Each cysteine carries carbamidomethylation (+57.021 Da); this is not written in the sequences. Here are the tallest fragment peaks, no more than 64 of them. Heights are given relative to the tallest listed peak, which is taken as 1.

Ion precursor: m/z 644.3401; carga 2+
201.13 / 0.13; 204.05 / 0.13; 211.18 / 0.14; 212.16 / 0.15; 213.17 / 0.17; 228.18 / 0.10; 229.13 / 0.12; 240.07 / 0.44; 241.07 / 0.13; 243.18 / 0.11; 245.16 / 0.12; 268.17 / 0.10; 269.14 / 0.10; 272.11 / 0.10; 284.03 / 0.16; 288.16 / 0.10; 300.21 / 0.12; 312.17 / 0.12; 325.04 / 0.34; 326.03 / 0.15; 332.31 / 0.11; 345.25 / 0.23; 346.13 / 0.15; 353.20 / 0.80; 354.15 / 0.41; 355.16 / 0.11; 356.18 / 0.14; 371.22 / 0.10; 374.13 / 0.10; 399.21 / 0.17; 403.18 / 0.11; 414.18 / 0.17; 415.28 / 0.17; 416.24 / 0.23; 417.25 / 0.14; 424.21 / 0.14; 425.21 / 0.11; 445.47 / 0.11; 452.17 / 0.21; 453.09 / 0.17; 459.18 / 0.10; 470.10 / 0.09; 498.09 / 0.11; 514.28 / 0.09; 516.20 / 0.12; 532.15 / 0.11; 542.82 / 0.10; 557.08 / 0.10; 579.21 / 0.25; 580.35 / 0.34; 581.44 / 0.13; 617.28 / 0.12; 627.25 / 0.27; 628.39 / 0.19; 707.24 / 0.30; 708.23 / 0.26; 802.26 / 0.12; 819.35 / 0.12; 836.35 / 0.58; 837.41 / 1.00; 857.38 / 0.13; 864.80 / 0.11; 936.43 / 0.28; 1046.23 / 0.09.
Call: (pyro)-QQLVEQYAGIR
Confidence: 99%
Runners-up: none
Elemental formula: C57H90N16O18
Precursor mass error: +2.9 ppm
Matched intensity: 34%
Bond coverage: 8 of 10
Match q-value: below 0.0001
Taxon: Bacillus subtilis
Residues whose order the peaks leave open: Q1-Q2, I10-R11
Ions assigned: 353.20 is b3; 836.35 is y7; 240.07 is b2; 325.04 is a3; 707.24 is y6; 579.21 is y5; 416.24 is y4; 345.25 is y3; 452.17 is b4; 399.21 is y4-NH3; 212.16 is a2; 424.21 is a4; 819.35 is y7-NH3; 288.16 is y2

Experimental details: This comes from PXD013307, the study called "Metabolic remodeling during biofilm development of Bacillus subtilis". This sample is of Bacillus subtilis subsp. subtilis NCIB 3610 = ATCC 6051 = DSM 10 origin. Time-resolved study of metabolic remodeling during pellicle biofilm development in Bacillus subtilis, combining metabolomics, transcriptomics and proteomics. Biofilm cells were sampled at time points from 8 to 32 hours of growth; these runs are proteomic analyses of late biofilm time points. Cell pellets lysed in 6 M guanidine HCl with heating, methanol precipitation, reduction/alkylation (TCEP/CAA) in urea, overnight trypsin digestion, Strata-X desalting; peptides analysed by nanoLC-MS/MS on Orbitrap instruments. Experimental condition: strain: NCIB 3610; material: pellicle biofilm cells; time: 32 h. The proteins had been digested by trypsin. How were the ions fragmented? By HCD. Low-resolution MS/MS; allow 0.5 m/z on fragment masses.